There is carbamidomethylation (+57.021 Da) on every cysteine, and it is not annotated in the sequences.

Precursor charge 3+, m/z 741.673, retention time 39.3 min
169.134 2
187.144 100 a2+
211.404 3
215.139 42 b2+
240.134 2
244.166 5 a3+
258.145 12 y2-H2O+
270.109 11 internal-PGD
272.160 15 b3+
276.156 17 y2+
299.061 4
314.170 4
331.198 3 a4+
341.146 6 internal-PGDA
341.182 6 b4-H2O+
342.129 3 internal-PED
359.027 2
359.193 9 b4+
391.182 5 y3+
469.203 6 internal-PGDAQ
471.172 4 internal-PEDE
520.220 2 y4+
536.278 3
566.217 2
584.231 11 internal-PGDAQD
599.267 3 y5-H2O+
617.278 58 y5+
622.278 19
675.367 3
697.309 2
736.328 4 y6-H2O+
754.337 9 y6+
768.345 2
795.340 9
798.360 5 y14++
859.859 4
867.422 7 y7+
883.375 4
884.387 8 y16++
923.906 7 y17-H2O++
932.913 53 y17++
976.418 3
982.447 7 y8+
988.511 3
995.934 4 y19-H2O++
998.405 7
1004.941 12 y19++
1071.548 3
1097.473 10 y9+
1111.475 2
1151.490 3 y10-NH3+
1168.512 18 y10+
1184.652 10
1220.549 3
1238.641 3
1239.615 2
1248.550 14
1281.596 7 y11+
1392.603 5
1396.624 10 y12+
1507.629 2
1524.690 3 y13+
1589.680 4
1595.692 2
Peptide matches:
  TLGSPGDAQDLADDLHPEDEK (0.99)
Modifications: none
Theoretical neutral mass: 2221.9975 Da
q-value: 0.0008
Source protein: Polyribonucleotide nucleotidyltransferase (pnp, P72659)
Position in protein: 365-385
Species: Synechocystis sp.

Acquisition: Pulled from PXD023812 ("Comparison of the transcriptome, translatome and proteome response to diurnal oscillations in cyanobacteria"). Biological source: Synechocystis sp. PCC 6803 substr. GT-I. Conditions of this sample: strain: PCC 6803 substrain GT-I; material: cells; medium: BG-11; setting: turbidostat photobioreactor, artificial day-night light regime, 7% CO2. Proteolytic enzyme: trypsin. Fragment spectra were generated by HCD and measured on Q Exactive HF.